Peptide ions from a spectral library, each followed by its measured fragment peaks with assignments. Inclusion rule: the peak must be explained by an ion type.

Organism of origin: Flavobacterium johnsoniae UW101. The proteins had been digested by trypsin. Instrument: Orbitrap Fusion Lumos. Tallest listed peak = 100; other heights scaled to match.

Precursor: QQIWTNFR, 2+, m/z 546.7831
120.080 4 imm. F
159.092 18 imm. W
175.119 17 y1
239.114 42 b2-H2O
240.098 24 b2-NH3
257.125 17 b2
352.198 10 b3-H2O
353.670 6 y5-NH3^2+
436.231 16 y3
537.278 74 y4
706.331 9 y5-NH3
723.357 100 y5
836.441 67 y6
ID confidence: almost certain, 99%

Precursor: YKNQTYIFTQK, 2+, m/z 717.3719
129.102 100 y1-H2O
130.086 5 y1-NH3
136.075 19 imm. Y
147.112 13 y1
230.113 8 int QT
243.108 8 int NQ
257.160 5 y2-H2O
258.144 12 y2-NH3
275.138 6 b2-NH3
275.171 6 y2
292.165 27 b2
376.219 17 y3
406.207 10 b3
523.287 23 y4
617.301 4 b5-H2O
635.841 11 y10^2+
636.372 7 y5
799.434 13 y6
900.482 21 y7
1028.536 12 y8
1125.560 7 y9-NH3
1142.579 49 y9
ID confidence: almost certain, 99%

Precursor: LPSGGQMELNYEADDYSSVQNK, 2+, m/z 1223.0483
183.149 48 a2
244.129 29 y2-NH3
261.156 71 y2
371.204 52 y3-H2O
372.188 86 y3-NH3
389.214 52 y3
427.193 52 int PSGGQ
488.283 44 y4
540.276 47 b6
575.316 58 y5
662.346 85 y6
772.363 29 a8
800.359 100 b8
825.412 80 y7
913.445 51 b9
940.440 58 y8
1027.493 39 b10
1055.464 31 y9
1126.498 84 y10
1255.543 38 y11
1418.605 72 y12
1532.650 84 y13
1620.695 35 b15
1645.749 46 y14
1774.795 27 y15
1905.807 34 y16
ID confidence: almost certain, 99%

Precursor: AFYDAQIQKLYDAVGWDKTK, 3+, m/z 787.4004
159.091 6 imm. W
187.071 6 int DA
191.117 100 a2
200.102 12 int AQ
219.112 31 b2
230.150 5 y2-H2O
242.149 9 int QI
244.129 12 int DK
248.160 12 y2
251.102 5 int YD-CO
257.160 7 int QK
279.097 21 int YD
315.129 15 int DAQ
350.134 13 int YDA
370.244 6 int IQK
376.255 22 y3
426.165 8 int FYD
428.213 7 int DAQI
478.192 14 int YDAQ
487.229 4 int GWDK
491.281 17 y4
497.202 7 b4
568.239 4 b5
677.360 12 y5
696.297 8 b6
712.381 6 y12^2+
716.371 4 y6-H2O
734.381 63 y6
767.902 7 y13-NH3^2+
809.381 7 b7
832.952 8 y14^2+
833.450 25 y7
888.471 6 y15-NH3^2+
904.485 33 y8
932.501 15 y16^2+
937.438 4 b8
981.503 5 y17-NH3^2+
990.011 14 y17^2+
990.513 18 y17^2+ isotope
1019.511 32 y9
1048.506 4 b9-NH3
1071.543 22 y18^2+
1178.615 8 b10
1182.573 43 y10
1277.648 6 y11-H2O
1295.657 32 y11
1423.750 19 y12
1534.786 11 y13-NH3
1551.808 9 y13
1664.889 6 y14
ID confidence: almost certain, 99%